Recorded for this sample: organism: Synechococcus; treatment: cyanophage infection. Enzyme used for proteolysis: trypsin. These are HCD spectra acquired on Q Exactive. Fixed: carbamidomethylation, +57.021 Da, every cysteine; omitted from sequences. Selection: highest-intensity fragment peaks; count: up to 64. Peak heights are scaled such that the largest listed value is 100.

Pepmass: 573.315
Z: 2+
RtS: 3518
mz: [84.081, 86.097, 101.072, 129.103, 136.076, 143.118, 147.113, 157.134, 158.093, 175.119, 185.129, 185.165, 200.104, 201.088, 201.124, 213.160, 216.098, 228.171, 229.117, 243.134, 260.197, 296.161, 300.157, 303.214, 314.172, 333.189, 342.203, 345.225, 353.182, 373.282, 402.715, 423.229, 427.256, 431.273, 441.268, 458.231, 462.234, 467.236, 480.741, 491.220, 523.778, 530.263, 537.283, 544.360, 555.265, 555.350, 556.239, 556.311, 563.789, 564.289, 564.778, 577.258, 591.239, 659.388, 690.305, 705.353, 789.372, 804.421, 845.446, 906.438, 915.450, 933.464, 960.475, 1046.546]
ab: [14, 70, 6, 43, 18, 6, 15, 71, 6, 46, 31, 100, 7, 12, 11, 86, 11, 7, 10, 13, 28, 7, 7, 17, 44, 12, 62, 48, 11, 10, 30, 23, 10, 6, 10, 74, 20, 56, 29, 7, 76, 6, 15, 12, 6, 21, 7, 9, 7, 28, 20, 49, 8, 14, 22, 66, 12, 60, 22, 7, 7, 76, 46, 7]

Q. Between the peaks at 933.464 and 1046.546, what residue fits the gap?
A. Observed difference: 113.082. Matching residue: leucine or isoleucine (L/I). Residue mass: 113.084.

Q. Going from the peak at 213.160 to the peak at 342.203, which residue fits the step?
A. Spacing 129.043 -> glutamate (E), residue mass 129.043.

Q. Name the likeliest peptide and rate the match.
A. VLEVKDEASR (confidence 99%)

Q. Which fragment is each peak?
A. 84.08 (imm K-NH3), 86.10 (imm L/I), 158.09 (y1-NH3), 175.12 (y1), 185.17 (a2), 201.09 (internal-EA), 201.12 (internal-EV-CO), 213.16 (b2), 228.17 (internal-VK), 229.12 (internal-EV), 243.13 (internal-LE), 333.19 (y3), 342.20 (b3), 353.18 (y6++), 402.72 (y7++), 441.27 (b4), 458.23 (y8-H2O++), 462.23 (y4), 467.24 (y8++), 523.78 (y9++), 577.26 (y5), 705.35 (y6), 804.42 (y7), 915.45 (y8-H2O), 933.46 (y8), 1046.55 (y9)

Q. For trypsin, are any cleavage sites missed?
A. 1, on the C-terminal side of K5.

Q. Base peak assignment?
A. Ion a2 is the peak at m/z 185.165: the first 2 residues (VL), charge 1+, minus CO.

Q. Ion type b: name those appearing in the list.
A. b2, b3 and b4.

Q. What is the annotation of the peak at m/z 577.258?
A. The peak at m/z 577.258 is y5: the last 5 residues (DEASR), charge 1+.